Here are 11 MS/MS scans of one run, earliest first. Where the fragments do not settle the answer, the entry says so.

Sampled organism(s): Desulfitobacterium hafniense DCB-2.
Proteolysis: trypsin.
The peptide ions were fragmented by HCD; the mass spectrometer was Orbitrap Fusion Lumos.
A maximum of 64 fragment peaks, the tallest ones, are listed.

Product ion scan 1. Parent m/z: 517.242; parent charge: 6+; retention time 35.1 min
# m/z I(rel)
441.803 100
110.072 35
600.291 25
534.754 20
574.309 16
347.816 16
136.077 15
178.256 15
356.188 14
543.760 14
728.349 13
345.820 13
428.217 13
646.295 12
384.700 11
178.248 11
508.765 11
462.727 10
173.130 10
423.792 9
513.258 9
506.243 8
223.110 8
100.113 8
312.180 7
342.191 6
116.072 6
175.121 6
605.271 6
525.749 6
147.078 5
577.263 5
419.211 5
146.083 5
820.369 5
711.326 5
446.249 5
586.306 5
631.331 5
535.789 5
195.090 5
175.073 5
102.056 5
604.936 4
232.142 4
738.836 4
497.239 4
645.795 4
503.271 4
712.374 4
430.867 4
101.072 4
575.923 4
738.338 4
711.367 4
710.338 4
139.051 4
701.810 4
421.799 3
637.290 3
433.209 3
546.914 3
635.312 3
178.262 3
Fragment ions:
175.12,y1+
232.14,y2+
513.26,y5+
600.29,y6+
728.35,y7+
433.21,y8++
577.26,y12++
645.80,y13++
430.87,y13+++
738.34,y15++
546.91,y16+++
575.92,y17+++
604.94,y18+++
446.25,b2+
574.31,b3+
711.37,b4+
356.19,b4++
384.70,b5++
428.22,b6++
543.76,b9++
710.34,y7-H2O+
711.33,y7-NH3+
419.21,b6-H2O++
462.73,b7-H2O++
506.24,b8-H2O++
534.75,b9-H2O++
635.31,b11-NH3++
147.08,internal-SS-CO
175.07,internal-SS
195.09,internal-HG
101.07,imm. Q
102.06,imm. E
110.07,imm. H
136.08,imm. Y
605.27,y18+++ 13C
738.84,y15++ 13C
Shortlist:
1. [TMT6plex]-SEQHGSSSGLSSSYGQHGSGSHQSSGHGR, probability 99%
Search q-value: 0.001 | Residues the ladder does not order: S1-E2, S7-G9, L10-S11, G15-Q16, G18-S21, S25-H27

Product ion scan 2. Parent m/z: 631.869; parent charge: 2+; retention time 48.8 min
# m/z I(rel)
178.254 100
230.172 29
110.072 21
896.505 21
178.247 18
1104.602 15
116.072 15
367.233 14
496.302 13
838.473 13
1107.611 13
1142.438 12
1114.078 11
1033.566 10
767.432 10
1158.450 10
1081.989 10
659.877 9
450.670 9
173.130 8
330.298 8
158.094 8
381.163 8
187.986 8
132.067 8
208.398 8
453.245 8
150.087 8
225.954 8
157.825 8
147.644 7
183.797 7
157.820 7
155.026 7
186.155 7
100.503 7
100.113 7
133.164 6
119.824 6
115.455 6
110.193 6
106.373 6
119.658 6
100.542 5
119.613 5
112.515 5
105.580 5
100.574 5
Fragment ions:
496.30,y4+
896.51,y8+
367.23,b1+
767.43,b5+
838.47,b6+
158.09,y1-NH3+
110.07,imm. H
230.17,cleaved tag
Shortlist:
1. [TMT6plex]-HISAEAHLR, probability 90%
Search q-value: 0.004 | Residues the ladder does not order: I2-E5, H7-R9

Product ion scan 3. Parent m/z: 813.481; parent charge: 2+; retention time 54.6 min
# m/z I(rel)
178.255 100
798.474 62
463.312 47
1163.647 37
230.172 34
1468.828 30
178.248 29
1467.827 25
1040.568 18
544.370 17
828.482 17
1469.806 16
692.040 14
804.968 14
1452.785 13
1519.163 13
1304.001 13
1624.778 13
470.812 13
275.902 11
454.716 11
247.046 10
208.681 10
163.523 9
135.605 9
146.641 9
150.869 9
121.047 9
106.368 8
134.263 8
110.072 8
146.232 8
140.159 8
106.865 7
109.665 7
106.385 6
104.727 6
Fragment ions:
463.31,y2+
828.48,y5+
1040.57,y7+
798.47,b5+
1163.65,b8+
804.97,p-NH3++
110.07,imm. H
230.17,cleaved tag
Shortlist:
1. [TMT6plex]-TVRPDIHDSK[TMT6plex], probability 90%
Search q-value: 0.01 | Residues the ladder does not order: T1-R3, P4-D5, I6-D8, S9-K10

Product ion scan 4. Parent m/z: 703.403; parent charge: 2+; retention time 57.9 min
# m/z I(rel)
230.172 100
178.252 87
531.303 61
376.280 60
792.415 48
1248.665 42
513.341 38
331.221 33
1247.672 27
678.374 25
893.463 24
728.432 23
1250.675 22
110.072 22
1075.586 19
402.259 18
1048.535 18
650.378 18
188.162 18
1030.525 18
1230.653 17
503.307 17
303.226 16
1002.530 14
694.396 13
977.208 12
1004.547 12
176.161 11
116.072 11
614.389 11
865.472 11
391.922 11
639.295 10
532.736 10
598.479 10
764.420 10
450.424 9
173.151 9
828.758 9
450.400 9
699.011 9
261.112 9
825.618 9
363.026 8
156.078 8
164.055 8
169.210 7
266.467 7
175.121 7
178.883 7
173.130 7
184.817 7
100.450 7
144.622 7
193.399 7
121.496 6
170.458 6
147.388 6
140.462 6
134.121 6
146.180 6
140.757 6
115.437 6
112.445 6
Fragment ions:
376.28,y1+
513.34,y2+
614.39,y3+
728.43,y4+
1004.55,y6+
1075.59,y7+
331.22,b1+
402.26,b2+
531.30,b3+
678.37,b4+
792.42,b5+
893.46,b6+
1030.53,b7+
303.23,a1+
503.31,a3+
650.38,a4+
764.42,a5+
865.47,a6+
1002.53,a7+
694.40,p-H2O++
110.07,imm. H
230.17,cleaved tag
Shortlist:
1. [TMT6plex]-TAEFNTHK[TMT6plex], probability 99%
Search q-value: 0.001 | Residues the ladder does not order: none

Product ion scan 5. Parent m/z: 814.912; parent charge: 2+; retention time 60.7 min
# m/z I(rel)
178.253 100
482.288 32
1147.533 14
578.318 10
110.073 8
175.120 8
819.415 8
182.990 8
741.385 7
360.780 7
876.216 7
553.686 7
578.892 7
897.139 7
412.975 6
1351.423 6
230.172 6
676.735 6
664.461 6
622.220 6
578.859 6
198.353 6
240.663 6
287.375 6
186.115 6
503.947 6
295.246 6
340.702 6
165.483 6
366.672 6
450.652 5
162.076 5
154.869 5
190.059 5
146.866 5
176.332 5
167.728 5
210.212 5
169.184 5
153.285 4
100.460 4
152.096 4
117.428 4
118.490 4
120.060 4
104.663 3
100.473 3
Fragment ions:
175.12,y1+
482.29,y4+
578.32,b3+
741.39,b4+
1147.53,b7+
110.07,imm. H
230.17,cleaved tag
Shortlist:
1. [TMT6plex]-GYQYYQDGHIR, probability 90%
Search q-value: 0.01 | Residues the ladder does not order: G1-Q3, Y5-D7, G8-I10

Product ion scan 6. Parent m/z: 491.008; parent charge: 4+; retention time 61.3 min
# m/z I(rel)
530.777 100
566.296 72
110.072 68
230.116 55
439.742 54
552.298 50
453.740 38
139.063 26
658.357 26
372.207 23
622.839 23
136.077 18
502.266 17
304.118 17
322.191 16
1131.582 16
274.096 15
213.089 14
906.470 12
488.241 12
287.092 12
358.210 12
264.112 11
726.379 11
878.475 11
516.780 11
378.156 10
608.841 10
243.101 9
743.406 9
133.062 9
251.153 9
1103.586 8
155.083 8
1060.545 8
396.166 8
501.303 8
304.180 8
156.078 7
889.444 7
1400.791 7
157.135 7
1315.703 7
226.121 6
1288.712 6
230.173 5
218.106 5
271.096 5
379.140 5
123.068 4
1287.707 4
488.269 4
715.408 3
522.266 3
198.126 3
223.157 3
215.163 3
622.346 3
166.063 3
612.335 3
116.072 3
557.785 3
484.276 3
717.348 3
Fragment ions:
1131.58,y10+
566.30,y10++
1315.70,y12+
658.36,y12++
213.09,b2-H2O+
116.07,a1+
Shortlist:
1. [Acetyl]-TSSNTLLADIDTQLEAAR, probability 60%
2. another sequence or form, probability 40%

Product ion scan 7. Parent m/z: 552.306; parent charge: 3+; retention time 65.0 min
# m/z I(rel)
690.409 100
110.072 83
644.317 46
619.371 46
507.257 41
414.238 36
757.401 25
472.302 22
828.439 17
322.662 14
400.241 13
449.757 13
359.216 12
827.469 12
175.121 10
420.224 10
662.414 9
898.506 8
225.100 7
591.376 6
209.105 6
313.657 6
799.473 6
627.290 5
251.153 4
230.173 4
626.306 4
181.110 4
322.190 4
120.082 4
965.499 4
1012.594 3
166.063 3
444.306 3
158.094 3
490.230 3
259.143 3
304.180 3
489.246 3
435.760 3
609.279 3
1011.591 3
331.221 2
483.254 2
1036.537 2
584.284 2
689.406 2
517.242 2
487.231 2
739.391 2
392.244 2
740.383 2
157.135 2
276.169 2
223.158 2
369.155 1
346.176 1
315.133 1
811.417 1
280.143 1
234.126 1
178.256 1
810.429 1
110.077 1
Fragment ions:
175.12,y1+
276.17,y2+
420.22,y4+
507.26,y5+
644.32,y6+
322.66,y6++
757.40,y7+
828.44,y8+
965.50,y9+
483.25,y9++
1036.54,y10+
359.22,b1+
472.30,b2+
619.37,b3+
690.41,b4+
827.47,b5+
414.24,b5++
898.51,b6+
449.76,b6++
1011.59,b7+
158.09,y1-NH3+
259.14,y2-NH3+
346.18,y3-NH3+
489.25,y5-H2O+
490.23,y5-NH3+
626.31,y6-H2O+
627.29,y6-NH3+
313.66,y6-H2O++
739.39,y7-H2O+
740.38,y7-NH3+
810.43,y8-H2O+
811.42,y8-NH3+
331.22,a1+
444.31,a2+
591.38,a3+
662.41,a4+
799.47,a5+
181.11,internal-AH-CO
209.11,internal-AH
223.16,internal-IH-CO
225.10,internal-HS
251.15,internal-IH
280.14,internal-AHA
322.19,internal-HAI
369.16,internal-HSGS
110.07,imm. H
120.08,imm. F
230.17,cleaved tag
Shortlist:
1. [TMT6plex]-ELFAHAIHSGSTR, probability 99%
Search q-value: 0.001 | Residues the ladder does not order: G10-S11

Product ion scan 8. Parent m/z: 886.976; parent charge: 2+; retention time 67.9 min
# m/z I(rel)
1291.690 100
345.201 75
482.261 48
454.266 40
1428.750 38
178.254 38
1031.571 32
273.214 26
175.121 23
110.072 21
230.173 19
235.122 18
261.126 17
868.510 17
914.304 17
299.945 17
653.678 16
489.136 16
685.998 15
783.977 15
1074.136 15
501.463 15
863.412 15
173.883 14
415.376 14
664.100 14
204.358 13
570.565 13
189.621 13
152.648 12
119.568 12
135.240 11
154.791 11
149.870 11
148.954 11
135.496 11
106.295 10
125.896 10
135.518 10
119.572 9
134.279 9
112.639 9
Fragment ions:
175.12,y1+
868.51,y8+
1031.57,y9+
1291.69,y11+
1428.75,y12+
345.20,b1+
482.26,b2+
454.27,a2+
235.12,internal-HP
261.13,internal-PY
110.07,imm. H
230.17,cleaved tag
Shortlist:
1. [TMT6plex]-DHPYYATASHLLR, probability 90%
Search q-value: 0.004 | Residues the ladder does not order: P3-Y4, A6-L12

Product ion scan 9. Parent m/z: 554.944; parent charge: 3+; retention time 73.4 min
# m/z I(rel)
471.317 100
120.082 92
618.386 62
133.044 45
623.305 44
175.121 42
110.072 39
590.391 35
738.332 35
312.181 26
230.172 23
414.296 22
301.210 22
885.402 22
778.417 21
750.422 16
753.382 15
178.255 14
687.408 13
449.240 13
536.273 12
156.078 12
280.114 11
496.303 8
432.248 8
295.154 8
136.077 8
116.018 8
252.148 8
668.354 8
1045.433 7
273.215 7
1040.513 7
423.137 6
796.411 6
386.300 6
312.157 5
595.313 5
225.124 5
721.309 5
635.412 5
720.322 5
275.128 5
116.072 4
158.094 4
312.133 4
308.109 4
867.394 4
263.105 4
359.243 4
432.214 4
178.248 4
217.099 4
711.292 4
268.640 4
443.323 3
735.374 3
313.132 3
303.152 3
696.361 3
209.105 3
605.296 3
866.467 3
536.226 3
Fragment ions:
175.12,y1+
312.18,y2+
449.24,y3+
225.12,y3++
536.27,y4+
268.64,y4++
623.31,y5+
312.16,y5++
738.33,y6+
885.40,y7+
1045.43,y8+
301.21,b1+
414.30,b2+
471.32,b3+
618.39,b4+
778.42,b5+
1040.51,b7+
158.09,y1-NH3+
295.15,y2-NH3+
432.21,y3-NH3+
605.30,y5-H2O+
303.15,y5-H2O++
720.32,y6-H2O+
721.31,y6-NH3+
867.39,y7-H2O+
273.22,a1+
386.30,a2+
443.32,a3+
590.39,a4+
750.42,a5+
263.11,internal-FD
275.13,internal-HH
280.11,internal-FC[Carbamidomethyl]-CO
308.11,internal-FC[Carbamidomethyl]
312.13,internal-SSH
423.14,internal-C[Carbamidomethyl]FD
110.07,imm. H
120.08,imm. F
133.04,imm. C(cam)
230.17,cleaved tag
Shortlist:
1. [TMT6plex]-ALGFC[Carbamidomethyl]FDSSHHR, probability 99%
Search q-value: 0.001 | Residues the ladder does not order: none

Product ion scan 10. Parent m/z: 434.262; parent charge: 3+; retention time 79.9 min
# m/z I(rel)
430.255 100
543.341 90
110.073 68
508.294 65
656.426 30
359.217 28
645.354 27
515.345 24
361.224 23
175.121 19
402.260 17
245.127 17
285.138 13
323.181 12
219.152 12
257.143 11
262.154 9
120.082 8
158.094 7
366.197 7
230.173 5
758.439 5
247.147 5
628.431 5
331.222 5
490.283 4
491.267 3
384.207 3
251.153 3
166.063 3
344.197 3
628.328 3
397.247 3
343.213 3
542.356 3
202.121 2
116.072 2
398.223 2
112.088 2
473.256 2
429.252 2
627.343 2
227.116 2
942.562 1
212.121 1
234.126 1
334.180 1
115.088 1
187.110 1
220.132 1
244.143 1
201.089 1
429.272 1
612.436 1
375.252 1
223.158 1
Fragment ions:
175.12,y1+
262.15,y2+
361.22,y3+
508.29,y4+
645.35,y5+
323.18,y5++
758.44,y6+
942.56,y8+
359.22,b1+
430.26,b2+
543.34,b3+
656.43,b4+
397.25,b5++
158.09,y1-NH3+
244.14,y2-H2O+
245.13,y2-NH3+
343.21,y3-H2O+
344.20,y3-NH3+
490.28,y4-H2O+
491.27,y4-NH3+
627.34,y5-H2O+
628.33,y5-NH3+
331.22,a1+
402.26,a2+
515.35,a3+
628.43,a4+
187.11,internal-VS
219.15,internal-FV-CO
223.16,internal-IH-CO
247.15,internal-FV
251.15,internal-IH
257.14,internal-HF-CO
285.14,internal-HF
334.18,internal-FVS
384.21,internal-HFV
398.22,internal-IHF
110.07,imm. H
112.09,imm. R-NH3
120.08,imm. F
230.17,cleaved tag
Shortlist:
1. [TMT6plex]-EAIIHFVSR, probability 99%
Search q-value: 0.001 | Residues the ladder does not order: none

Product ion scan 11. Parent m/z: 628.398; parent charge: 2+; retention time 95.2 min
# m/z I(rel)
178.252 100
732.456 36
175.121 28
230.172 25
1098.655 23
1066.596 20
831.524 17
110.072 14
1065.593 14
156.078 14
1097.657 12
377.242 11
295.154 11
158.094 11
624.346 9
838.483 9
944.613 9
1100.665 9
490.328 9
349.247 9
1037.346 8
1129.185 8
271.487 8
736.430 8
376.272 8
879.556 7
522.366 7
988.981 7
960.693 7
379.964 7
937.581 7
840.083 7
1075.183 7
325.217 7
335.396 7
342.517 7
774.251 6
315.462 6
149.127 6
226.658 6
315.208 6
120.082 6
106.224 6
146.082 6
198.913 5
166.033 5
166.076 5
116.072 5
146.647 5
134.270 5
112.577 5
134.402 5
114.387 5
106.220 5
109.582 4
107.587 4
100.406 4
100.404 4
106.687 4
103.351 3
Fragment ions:
175.12,y1+
879.56,y7+
377.24,b1+
490.33,b2+
732.46,b4+
831.52,b5+
944.61,b6+
158.09,y1-NH3+
295.15,y2-NH3+
349.25,a1+
110.07,imm. H
120.08,imm. F
230.17,cleaved tag
Shortlist:
1. [TMT6plex]-FLIEVIHR, probability 98%
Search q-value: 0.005 | Residues the ladder does not order: I3-E4